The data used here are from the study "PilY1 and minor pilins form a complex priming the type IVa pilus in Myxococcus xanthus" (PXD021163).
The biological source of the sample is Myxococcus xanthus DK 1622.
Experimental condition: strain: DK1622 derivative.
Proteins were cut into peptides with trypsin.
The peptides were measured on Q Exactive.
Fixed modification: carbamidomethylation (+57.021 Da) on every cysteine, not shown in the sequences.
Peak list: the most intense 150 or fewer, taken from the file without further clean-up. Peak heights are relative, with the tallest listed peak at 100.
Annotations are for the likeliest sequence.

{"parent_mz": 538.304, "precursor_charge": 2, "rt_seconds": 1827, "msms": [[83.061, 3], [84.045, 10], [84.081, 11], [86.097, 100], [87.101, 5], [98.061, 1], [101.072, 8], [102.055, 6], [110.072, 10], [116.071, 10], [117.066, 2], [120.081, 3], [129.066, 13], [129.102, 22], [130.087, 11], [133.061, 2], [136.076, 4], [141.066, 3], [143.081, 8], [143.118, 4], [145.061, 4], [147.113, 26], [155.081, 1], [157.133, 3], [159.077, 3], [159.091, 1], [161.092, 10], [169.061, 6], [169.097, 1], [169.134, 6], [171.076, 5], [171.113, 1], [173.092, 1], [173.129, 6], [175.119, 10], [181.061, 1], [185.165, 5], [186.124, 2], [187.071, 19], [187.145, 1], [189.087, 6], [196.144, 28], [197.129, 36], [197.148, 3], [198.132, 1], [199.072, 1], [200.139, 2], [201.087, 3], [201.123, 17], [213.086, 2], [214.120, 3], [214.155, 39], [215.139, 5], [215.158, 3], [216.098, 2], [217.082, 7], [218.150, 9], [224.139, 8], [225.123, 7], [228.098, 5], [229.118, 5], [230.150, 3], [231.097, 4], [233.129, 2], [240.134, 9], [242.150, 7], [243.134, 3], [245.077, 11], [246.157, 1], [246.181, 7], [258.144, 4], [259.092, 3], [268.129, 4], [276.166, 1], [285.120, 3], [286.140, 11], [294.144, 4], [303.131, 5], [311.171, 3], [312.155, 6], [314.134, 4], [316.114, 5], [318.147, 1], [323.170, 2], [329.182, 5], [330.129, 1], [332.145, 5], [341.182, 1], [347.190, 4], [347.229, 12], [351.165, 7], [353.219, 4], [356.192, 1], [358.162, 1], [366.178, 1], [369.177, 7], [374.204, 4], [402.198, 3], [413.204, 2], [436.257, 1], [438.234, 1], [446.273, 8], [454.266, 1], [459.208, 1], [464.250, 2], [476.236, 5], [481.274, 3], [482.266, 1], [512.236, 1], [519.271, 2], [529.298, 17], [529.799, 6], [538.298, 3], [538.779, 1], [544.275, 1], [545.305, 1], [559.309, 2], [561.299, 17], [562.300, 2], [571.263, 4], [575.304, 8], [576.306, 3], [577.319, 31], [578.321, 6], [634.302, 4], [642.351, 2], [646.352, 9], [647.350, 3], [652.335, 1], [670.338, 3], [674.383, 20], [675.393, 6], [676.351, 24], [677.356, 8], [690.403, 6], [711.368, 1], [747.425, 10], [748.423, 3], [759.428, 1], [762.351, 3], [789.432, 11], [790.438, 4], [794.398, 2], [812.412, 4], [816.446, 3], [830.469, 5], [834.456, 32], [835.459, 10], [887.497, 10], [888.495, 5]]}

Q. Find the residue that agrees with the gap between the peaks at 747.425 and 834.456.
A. The separation is 87.031, consistent with serine (S) at residue mass 87.032.

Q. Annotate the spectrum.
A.
* 147.113 = y1 +K
* 246.181 = y2 +V
* 347.229 = y3 +T
* 577.319 = y5 +TE
* 690.403 = y6 +I
* 747.425 = y7 +G
* 834.456 = y8 +S
* 242.150 = b2 +QI
* 329.182 = b3 +S
* 129.102 = y1-H2O
* 130.087 = y1-NH3
* 559.309 = y5-H2O
* 816.446 = y8-H2O
* 224.139 = b2-H2O
* 225.123 = b2-NH3
* 311.171 = b3-H2O
* 312.155 = b3-NH3
* 369.177 = b4-NH3
* 481.274 = b5-H2O
* 482.266 = b5-NH3
* 711.368 = b7-H2O
* 812.412 = b8-H2O
* 101.072 = a1
* 214.155 = a2
* 529.298 = precursor-H2O++
* 240.134 = internal-ISG-H2O
* 258.144 = internal-ISG
* 314.134 = internal-TET-H2O
* 332.145 = internal-TET
* 84.045 = E-H2O immonium
* 84.081 = K-NH3 immonium
* 86.097 = L/I immonium
* 102.055 = E immonium
* 87.101 = L/I immonium M+1
* 215.158 = a2 M+1
* 529.799 = precursor-H2O++ M+1
* 578.321 = y5 M+1
* 748.423 = y7 M+1
* 835.459 = y8 M+1

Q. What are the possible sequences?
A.
  QISGITETVK, probability 0.99
Likely interfering peptide: EGVITVEEAK [z=2] - b2 187.071, y2 218.150, b3 286.140, y3 347.190, y4 476.236, y5 575.304, y6 676.351, y7 789.432